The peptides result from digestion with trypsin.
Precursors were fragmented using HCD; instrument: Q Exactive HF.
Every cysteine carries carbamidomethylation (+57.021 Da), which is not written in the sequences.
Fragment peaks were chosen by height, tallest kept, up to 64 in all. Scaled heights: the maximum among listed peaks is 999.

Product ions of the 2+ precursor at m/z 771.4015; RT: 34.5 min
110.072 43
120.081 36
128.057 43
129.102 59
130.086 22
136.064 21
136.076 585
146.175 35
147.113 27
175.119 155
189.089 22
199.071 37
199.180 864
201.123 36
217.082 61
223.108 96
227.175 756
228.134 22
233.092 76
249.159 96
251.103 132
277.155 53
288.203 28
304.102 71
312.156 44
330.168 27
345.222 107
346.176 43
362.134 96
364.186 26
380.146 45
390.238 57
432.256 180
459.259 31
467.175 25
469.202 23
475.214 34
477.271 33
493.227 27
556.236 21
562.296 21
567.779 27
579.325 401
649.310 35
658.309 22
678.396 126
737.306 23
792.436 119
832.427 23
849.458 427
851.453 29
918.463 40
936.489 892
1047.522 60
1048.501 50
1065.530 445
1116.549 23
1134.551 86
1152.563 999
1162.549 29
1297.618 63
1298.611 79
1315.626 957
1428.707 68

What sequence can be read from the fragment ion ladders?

The precursor ion at m/z 771.4015 carries charge 2+, so its neutral mass is 1540.788 Da.

With water plus a proton (19.018) as the starting point, the y ladder from the C-terminus reads:
y1 175.119: +156.101 = R
y2 288.203: +113.084 = L/I
y3 345.222: +57.019 = G
y4 432.256: +87.034 = S
y5 579.325: +147.069 = F
y6 678.396: +99.071 = V
y7 792.436: +114.040 = N
y8 849.458: +57.022 = G
y9 936.489: +87.031 = S
y10 1065.530: +129.041 = E
y11 1152.563: +87.033 = S
y12 1315.626: +163.063 = Y
y13 1428.707: +113.081 = L/I
From the final y ion to the full peptide (MH+): 113.09 = L/I

From the N-terminus, the b series, with one proton (1.007) as its origin:
b2 227.175: +226.168 = possibly L/I + L/I
b3 390.238: +163.063 = Y
b4 477.271: +87.033 = S

The peptide assignment is ILYSESGNVFSGIR, for which the calculated mass is 1540.789 Da. Caveat: nothing in these steps tells L from I.

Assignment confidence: near certain, 99%
Peaks accounted for: {"imm(F)": 120.081, "imm(Y)": 136.076, "y1": 175.119, "int(SE-CO)": 189.089, "int(SE-H2O)": 199.071, "a2": 199.180, "int(SE)": 217.082, "int(YS-CO)": 223.108, "b2": 227.175, "int(YS-H2O)": 233.092, "int(LY-CO)": 249.159, "int(YS)": 251.103, "int(LY)": 277.155, "y2": 288.203, "y3": 345.222, "int(LYS-H2O)": 346.176, "int(YSE-H2O)": 362.134, "int(LYS)": 364.186, "int(YSE)": 380.146, "b3": 390.238, "y4": 432.256, "b4-H2O": 459.259, "int(YSES)": 467.175, "b4": 477.271, "int(LYSE)": 493.227, "y5-NH3": 562.296, "y11-H2O++": 567.779, "y5": 579.325, "y12-H2O++": 649.310, "y6": 678.396, "y7": 792.436, "y8-NH3": 832.427, "y8": 849.458, "y9": 936.489, "y10-H2O": 1047.522, "y10-NH3": 1048.501, "y10": 1065.530, "y11-H2O": 1134.551, "y11": 1152.563, "y12-H2O": 1297.618, "y12-NH3": 1298.611, "y12": 1315.626, "y13": 1428.707}